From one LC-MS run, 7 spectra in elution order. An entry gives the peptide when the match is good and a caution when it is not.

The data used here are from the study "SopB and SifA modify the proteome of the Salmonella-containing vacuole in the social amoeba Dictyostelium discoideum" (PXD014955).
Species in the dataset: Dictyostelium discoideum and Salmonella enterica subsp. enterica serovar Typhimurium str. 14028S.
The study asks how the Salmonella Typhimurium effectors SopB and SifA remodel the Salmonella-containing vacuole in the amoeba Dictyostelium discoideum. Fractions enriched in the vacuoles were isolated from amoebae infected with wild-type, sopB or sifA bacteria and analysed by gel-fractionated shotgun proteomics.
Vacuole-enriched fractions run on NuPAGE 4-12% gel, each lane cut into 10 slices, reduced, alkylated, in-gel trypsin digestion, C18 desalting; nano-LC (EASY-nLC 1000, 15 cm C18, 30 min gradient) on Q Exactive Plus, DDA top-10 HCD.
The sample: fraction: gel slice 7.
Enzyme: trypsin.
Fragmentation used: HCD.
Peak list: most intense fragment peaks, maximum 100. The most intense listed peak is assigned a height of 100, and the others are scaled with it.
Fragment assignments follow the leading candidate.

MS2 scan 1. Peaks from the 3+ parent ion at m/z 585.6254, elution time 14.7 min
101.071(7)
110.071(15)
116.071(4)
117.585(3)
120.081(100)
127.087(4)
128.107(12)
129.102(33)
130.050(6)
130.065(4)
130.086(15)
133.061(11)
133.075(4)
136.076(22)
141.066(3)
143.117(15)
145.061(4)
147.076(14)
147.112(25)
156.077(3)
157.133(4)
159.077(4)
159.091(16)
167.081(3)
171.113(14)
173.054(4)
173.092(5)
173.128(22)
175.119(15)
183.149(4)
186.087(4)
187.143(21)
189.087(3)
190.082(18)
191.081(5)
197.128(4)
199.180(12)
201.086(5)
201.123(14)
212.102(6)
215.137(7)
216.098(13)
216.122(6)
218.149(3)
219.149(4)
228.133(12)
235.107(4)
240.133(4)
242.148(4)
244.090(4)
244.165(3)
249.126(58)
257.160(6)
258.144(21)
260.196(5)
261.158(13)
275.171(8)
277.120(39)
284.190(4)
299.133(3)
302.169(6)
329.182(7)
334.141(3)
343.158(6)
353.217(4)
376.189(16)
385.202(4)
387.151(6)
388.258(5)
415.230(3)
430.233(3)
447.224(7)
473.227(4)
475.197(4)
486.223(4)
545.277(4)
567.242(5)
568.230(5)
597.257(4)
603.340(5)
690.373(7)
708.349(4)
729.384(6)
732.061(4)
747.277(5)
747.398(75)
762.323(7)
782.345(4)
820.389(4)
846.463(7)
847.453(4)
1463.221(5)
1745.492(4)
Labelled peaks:
y1: 147.112
y2: 275.171
y3: 388.258
y5: 603.340
y5^2+: 302.169
y6: 690.373
y7: 747.398
y8: 846.463
b2: 277.120
b3: 376.189
b4: 447.224
b7: 762.323
y1-H2O: 129.102
y1-NH3: 130.086
y2-H2O: 257.160
y2-NH3: 258.144
y7-H2O: 729.384
y8-NH3^2+: 415.230
a2: 249.126
internal VA-CO: 143.117
internal GS: 145.061
internal VA: 171.113
internal AE-CO: 173.092
internal AE: 201.086
internal SQ: 216.098
internal QL: 242.148
internal SQL: 329.182
internal ADF: 334.141
internal AEAD: 387.151
imm(Q): 101.071
imm(F): 120.081
Top candidate: M[+31.9898]IVAEADFVGSSQLQK
Estimated probability: 85%
Next best: none of these (confidence 15%)
Source protein: Large ribosomal subunit protein uL10 (rplp0, P22685); Position in protein: 26-41; Species: Dictyostelium discoideum; Observed mass: 1753.854 Da

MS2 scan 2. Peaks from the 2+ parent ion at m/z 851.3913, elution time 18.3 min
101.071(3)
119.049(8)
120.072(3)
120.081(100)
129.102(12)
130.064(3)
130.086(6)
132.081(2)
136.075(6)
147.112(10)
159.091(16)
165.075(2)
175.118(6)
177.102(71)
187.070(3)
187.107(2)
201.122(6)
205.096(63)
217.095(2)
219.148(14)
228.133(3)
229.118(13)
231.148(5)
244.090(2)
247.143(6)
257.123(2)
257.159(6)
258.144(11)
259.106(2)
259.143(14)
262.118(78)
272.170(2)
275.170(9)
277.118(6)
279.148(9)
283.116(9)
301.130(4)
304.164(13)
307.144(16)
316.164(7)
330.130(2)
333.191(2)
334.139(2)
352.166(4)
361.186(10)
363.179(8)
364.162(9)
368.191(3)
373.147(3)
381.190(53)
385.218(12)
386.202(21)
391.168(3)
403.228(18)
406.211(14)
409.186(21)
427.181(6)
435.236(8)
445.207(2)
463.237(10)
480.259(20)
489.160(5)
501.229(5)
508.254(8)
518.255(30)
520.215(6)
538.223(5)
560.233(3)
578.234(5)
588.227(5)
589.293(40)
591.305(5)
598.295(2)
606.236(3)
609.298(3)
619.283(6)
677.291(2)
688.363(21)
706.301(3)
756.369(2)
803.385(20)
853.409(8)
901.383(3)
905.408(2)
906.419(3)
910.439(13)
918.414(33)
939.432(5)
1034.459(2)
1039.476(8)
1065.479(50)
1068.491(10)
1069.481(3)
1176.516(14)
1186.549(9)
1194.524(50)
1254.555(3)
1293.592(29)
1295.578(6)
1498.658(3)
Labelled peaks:
y1: 147.112
y2: 275.170
y3: 403.228
y4: 518.255
y5: 589.293
y6: 688.363
y7: 803.385
y8: 918.414
y9: 1065.479
y10: 1194.524
y11: 1293.592
b2: 205.096
b3: 262.118
b4: 409.186
b5: 508.254
y1-H2O: 129.102
y1-NH3: 130.086
y2-H2O: 257.159
y2-NH3: 258.144
y3-H2O: 385.218
y3-NH3: 386.202
y4-NH3: 501.229
y8-NH3: 901.383
y10-H2O: 1176.516
b6-H2O: 619.283
a2: 177.102
a4: 381.190
a5: 480.259
internal AN[+0.9840]: 187.070
internal VE-CO: 201.122
internal FV-CO: 219.148
internal VE: 229.118
internal N[+0.9840]Q: 244.090
internal FV: 247.143
internal QQ: 257.123
internal EF-H2O: 259.106
internal EF: 277.118
internal GFV: 304.164
internal DDV: 330.130
internal FGF: 352.166
imm(Q): 101.071
imm(F): 120.081
Top candidate: GFGFVEFDDVAN[+0.9840]QQK
Estimated probability: 99%
Source protein: RNA-binding region RNP-1 domain-containing protein (DDB_G0284167, Q54Q30); Position in protein: 241-255; Species: Dictyostelium discoideum; Observed mass: 1700.768 Da

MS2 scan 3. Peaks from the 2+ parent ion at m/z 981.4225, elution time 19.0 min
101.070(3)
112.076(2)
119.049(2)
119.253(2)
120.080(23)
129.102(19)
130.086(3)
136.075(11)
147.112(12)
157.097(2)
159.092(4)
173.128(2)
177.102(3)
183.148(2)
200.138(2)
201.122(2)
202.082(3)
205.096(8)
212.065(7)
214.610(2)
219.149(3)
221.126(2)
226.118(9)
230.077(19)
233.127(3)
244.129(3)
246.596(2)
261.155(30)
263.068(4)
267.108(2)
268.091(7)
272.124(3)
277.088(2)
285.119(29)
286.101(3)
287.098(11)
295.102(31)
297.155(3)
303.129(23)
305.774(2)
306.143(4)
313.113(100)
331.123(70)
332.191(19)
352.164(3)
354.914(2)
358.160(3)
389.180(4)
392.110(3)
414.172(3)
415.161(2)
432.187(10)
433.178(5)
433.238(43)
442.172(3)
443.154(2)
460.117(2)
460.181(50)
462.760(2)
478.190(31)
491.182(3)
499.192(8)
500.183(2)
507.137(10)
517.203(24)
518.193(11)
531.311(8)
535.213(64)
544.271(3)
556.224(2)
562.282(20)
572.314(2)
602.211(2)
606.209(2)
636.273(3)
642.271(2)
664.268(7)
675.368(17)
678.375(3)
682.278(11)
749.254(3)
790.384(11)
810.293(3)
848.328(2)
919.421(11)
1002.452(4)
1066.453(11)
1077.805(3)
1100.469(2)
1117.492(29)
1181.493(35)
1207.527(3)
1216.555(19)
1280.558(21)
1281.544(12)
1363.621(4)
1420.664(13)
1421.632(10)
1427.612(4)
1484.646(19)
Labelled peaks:
y1: 147.112
y2: 261.155
y3: 332.191
y4: 433.238
y5: 562.282
y6: 675.368
y7: 790.384
y8: 919.421
y9: 1066.453
y10: 1181.493
y11: 1280.558
y12: 1427.612
y13: 1484.646
b2: 230.077
b3: 331.123
b4: 478.190
b5: 535.213
b6: 682.278
y1-H2O: 129.102
y1-NH3: 130.086
y2-NH3: 244.129
y5-H2O: 544.271
y10-CH4SO: 1117.492
y11-CH4SO: 1216.555
y12-CH4SO: 1363.621
b2-H2O: 212.065
b3-H2O: 313.113
b4-H2O: 460.181
b5-H2O: 517.203
b5-NH3: 518.193
b6-H2O: 664.268
a2: 202.082
a3: 303.129
internal FG-CO: 177.102
internal FG: 205.096
internal DM[+15.9949]: 263.068
internal TFG: 306.143
internal FGF: 352.164
internal EDL: 358.160
internal DM[+15.9949]E: 392.110
internal DM[+15.9949]ED: 507.137
imm(F): 120.080
Top candidate: [+27.9949]-SNTFGFVDM[+15.9949]EDLETANK
Estimated probability: 85%
Next best: none of these (confidence 15%)
Source protein: RNA-binding region RNP-1 domain-containing protein (DDB_G0284167, Q54Q30); Position in protein: 55-71; Species: Dictyostelium discoideum; Observed mass: 1960.830 Da

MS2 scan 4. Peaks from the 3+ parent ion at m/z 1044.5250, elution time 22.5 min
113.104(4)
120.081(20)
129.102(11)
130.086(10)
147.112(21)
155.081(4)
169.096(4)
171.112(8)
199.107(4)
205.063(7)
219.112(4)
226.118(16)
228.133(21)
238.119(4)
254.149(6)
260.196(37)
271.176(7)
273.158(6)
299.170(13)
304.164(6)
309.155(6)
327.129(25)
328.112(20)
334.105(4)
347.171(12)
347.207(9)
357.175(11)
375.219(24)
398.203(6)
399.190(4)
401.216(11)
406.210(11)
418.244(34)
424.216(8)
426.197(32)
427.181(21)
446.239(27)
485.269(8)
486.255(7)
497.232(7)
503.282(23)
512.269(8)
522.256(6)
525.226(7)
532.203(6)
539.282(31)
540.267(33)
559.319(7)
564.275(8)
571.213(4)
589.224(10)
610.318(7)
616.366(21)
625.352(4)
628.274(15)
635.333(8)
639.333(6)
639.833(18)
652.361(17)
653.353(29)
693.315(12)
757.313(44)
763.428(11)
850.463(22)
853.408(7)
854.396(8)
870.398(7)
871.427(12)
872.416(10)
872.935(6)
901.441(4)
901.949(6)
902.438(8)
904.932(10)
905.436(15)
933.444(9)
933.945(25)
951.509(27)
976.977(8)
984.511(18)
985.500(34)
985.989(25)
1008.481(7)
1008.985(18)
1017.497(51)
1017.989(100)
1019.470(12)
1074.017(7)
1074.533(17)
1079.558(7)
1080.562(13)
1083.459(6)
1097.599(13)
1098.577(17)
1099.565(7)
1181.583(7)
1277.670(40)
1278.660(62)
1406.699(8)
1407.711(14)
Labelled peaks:
y1: 147.112
y2: 260.196
y3: 375.219
y4: 503.282
y5: 616.366
y6: 763.428
y7: 850.463
y8: 951.509
y9: 1080.562
y10: 1181.583
y11: 1278.660
y11^2+: 639.833
y12: 1407.711
y16^2+: 905.436
y17^2+: 933.945
y19^2+: 1017.989
y20^2+: 1074.533
b3: 228.133
b5: 446.239
b9: 871.427
b10: 984.511
b11: 1097.599
y1-H2O: 129.102
y1-NH3: 130.086
y4-H2O: 485.269
y4-NH3: 486.255
y17-CH4SO^2+: 901.949
y19-CH4SO^2+: 985.989
y19-H2O^2+: 1008.985
b7-H2O: 639.333
b9-H2O: 853.408
b9-NH3: 854.396
a5: 418.244
internal GP: 155.081
internal AP: 169.096
internal PT-CO: 171.112
internal PT: 199.107
internal GM[+15.9949]: 205.063
internal FA: 219.112
internal PAG: 226.118
internal GVF: 304.164
internal PND: 327.129
internal GM[+15.9949]E: 334.105
internal LQD: 357.175
internal PAGPT: 424.216
internal PNDV: 426.197
internal PTGM[+15.9949]E: 532.203
internal PNDVI: 539.282
internal PNDVII: 652.361
imm(F): 120.081
Top candidate: AGVFAPNDVIIPAGPTGM[+15.9949]EPTQ[+0.9840]TSFLQDLK
Estimated probability: 95%
Source protein: Large ribosomal subunit protein uL10 (rplp0, P22685); Position in protein: 112-141; Species: Dictyostelium discoideum; Observed mass: 3130.553 Da

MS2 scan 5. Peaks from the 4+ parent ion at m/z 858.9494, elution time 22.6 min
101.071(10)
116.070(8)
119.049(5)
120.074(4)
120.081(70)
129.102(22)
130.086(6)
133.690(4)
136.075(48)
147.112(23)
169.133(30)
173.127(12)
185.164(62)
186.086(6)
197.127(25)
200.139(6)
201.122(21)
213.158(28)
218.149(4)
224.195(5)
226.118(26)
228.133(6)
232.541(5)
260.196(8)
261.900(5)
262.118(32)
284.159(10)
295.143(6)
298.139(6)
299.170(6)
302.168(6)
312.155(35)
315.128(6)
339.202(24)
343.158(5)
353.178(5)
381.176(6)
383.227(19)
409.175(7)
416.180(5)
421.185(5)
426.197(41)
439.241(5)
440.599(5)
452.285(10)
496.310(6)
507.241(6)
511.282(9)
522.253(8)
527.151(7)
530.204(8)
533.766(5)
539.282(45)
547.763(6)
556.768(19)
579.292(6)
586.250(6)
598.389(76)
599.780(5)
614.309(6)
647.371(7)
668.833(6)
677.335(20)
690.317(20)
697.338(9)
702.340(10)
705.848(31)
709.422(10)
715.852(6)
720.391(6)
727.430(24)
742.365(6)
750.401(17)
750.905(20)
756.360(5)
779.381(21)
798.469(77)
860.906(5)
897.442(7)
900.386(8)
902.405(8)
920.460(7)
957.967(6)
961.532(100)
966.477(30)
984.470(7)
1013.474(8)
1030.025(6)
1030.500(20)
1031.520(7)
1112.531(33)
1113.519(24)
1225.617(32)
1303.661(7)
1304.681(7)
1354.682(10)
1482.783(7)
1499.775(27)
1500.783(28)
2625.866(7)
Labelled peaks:
y1: 147.112
y2: 260.196
y5: 598.389
y6: 727.430
y7: 798.469
y8: 961.532
y11: 1303.661
y13: 1499.775
y13^2+: 750.401
b2: 213.158
b8: 897.442
b9: 984.470
b10: 1112.531
b10^2+: 556.768
b11: 1225.617
b12^2+: 677.335
b13^2+: 705.848
b14^2+: 779.381
b17^2+: 966.477
y1-H2O: 129.102
y1-NH3: 130.086
y6-H2O: 709.422
y13-NH3: 1482.783
b10-H2O^2+: 547.763
b12-NH3^2+: 668.833
b13-NH3^2+: 697.338
b17-NH3^2+: 957.967
b20-NH3^2+: 1113.519
a2: 185.164
internal PV-CO: 169.133
internal QG: 186.086
internal PV: 197.127
internal NI-CO: 200.139
internal PQ: 226.118
internal NI: 228.133
internal FN: 262.118
internal FF: 295.143
internal AEP: 298.139
internal IQG: 299.170
internal PVD: 312.155
internal PQI: 339.202
internal DNL: 343.158
internal PVDN: 426.197
internal PQII: 452.285
internal PVDNLY: 702.340
imm(Q): 101.071
imm(F): 120.081
imm(Y): 136.075
y13^2+ 13C: 750.905
y13 13C: 1500.783
Top candidate: VITM[+15.9949]DLHASQIQGFFNIPVDNLYAEPQIIK as its M+2 isotope
Estimated probability: 98%
Source protein: Ribose-phosphate pyrophosphokinase A (prsA, Q54PA9); Position in protein: 126-155; Species: Dictyostelium discoideum; Observed mass: 3431.768 Da (M+2 peak)

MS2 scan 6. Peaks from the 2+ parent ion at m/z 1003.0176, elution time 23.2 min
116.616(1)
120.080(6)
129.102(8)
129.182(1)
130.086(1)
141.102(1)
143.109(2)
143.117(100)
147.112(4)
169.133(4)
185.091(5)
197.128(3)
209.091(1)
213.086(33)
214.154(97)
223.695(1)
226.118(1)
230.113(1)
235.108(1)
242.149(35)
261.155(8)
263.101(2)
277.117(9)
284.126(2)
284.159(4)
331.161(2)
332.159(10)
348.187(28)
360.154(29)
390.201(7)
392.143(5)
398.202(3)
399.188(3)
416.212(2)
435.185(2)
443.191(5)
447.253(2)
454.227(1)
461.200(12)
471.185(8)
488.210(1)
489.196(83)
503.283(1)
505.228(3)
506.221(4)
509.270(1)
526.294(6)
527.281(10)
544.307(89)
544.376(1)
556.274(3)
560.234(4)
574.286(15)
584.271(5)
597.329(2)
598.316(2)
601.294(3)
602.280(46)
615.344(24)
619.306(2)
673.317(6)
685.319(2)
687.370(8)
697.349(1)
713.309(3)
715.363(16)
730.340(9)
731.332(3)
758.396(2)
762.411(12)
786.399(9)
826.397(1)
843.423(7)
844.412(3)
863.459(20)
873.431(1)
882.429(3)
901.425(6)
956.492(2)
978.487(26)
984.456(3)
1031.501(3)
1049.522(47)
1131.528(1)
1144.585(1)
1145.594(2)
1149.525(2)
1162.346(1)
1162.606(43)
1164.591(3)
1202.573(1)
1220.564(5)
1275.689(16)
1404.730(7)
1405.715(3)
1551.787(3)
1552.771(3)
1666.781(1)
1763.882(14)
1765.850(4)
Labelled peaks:
y1: 147.112
y2: 261.155
y3: 348.187
y4: 447.253
y5: 544.307
y6: 615.344
y7: 762.411
y8: 863.459
y9: 978.487
y10: 1049.522
y11: 1162.606
y12: 1275.689
y13: 1404.730
y14: 1551.787
y16: 1763.882
b2: 242.149
b4: 454.227
b5: 601.294
b6: 730.340
b7: 843.423
y1-H2O: 129.102
y1-NH3: 130.086
y3-NH3: 331.161
y5-H2O: 526.294
y5-NH3: 527.281
y6-H2O: 597.329
y6-NH3: 598.316
y11-H2O: 1144.585
y16-H2O^2+: 873.431
a1: 143.117
a2: 214.154
internal PV-CO: 169.133
internal PD-CO: 185.091
internal PV: 197.128
internal PD: 213.086
internal DF-CO: 235.108
internal DF: 263.101
internal FE: 277.117
internal PVS: 284.159
internal PDF: 360.154
internal FEI: 390.201
internal DFE: 392.143
internal PVSN: 398.202
internal ADTF: 435.185
internal PDFE: 489.196
internal FEIL: 503.283
internal DFEI: 505.228
internal PDFEI: 602.280
internal PDFEIL: 715.363
imm(F): 120.080
Top candidate: [+57.0215]-LAPDFEILADTFAPVSNK
Estimated probability: 55%
Next best: none of these (confidence 45%)
Observed mass: 2004.021 Da

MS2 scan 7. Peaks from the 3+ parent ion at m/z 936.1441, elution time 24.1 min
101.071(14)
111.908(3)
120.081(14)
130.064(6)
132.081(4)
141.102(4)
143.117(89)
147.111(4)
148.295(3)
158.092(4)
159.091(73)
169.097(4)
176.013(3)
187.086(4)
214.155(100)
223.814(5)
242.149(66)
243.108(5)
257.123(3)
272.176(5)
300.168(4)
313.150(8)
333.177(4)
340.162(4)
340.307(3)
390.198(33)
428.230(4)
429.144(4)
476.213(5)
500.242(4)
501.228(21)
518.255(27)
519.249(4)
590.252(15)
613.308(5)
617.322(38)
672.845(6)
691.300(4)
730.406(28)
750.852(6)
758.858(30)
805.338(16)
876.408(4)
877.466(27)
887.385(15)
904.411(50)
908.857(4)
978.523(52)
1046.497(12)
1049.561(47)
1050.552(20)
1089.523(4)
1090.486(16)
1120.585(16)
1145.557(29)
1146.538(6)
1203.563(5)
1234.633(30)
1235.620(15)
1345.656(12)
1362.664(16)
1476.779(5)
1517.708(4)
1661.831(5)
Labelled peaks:
y1: 147.111
y3: 333.177
y4: 390.198
y5: 518.255
y6: 617.322
y7: 730.406
y8: 877.466
y9: 978.523
y10: 1049.561
y11: 1120.585
y12: 1234.633
b2: 242.149
b10: 1046.497
b11: 1145.557
y4-NH3^2+: 187.086
y5-H2O: 500.242
y5-NH3: 501.228
y13-NH3: 1345.656
y13-H2O^2+: 672.845
a1: 143.117
a2: 214.155
internal AP-CO: 141.102
internal AP: 169.097
internal QN: 243.108
internal NAA: 257.123
internal WL-CO: 272.176
internal WL: 300.168
internal PAGS: 313.150
internal WLQ: 428.230
internal PAGSY: 476.213
internal PAGSYN: 590.252
imm(Q): 101.071
imm(F): 120.081
imm(W): 159.091
Top candidate: [+57.0215]-LAPAGSYNTNVWLQNAATFLVQGGEK
Estimated probability: 70%
Next best: none of these (confidence 30%)
Observed mass: 2805.410 Da